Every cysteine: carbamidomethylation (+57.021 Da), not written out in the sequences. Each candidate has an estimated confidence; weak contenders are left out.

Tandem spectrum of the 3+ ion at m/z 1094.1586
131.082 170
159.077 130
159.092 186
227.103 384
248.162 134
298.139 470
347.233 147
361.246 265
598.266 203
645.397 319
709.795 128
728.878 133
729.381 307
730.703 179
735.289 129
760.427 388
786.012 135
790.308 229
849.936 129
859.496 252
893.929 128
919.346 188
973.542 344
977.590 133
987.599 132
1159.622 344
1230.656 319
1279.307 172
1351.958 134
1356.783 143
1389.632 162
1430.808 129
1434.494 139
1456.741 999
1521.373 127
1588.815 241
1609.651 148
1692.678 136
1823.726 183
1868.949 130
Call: SAGDGTDWEKEDQCLMPEAWNVDQGVITK selected as M+1
Est. probability: 90%
Backbone bonds with an ion: 13 of 28
Protein match: Striatin (STRN, O43815)
Measured neutral mass: 3279.454 Da (M+1 peak)
Peak labels:
131.082 a2
159.077 b2
159.092 immonium W
227.103 internal PE
248.162 y2
361.246 y3
598.266 internal PEAWN
645.397 y6
728.878 y13++
729.381 y13++ M+1
760.427 y7
790.308 b8
859.496 y8
919.346 b9
973.542 y9
1159.622 y10
1230.656 y11
1456.741 y13
1692.678 b15
1823.726 b16

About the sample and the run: The sample was obtained from Homo sapiens. Sample details: clinical group: histologically normal; time: adult; material: natural killer cells; extract: SDS-PAGE gel protein fractionation; method: gel fractionation, LTQ Orbitrap Elite; fraction: 11. Digestion protease: trypsin. Fragmented using HCD.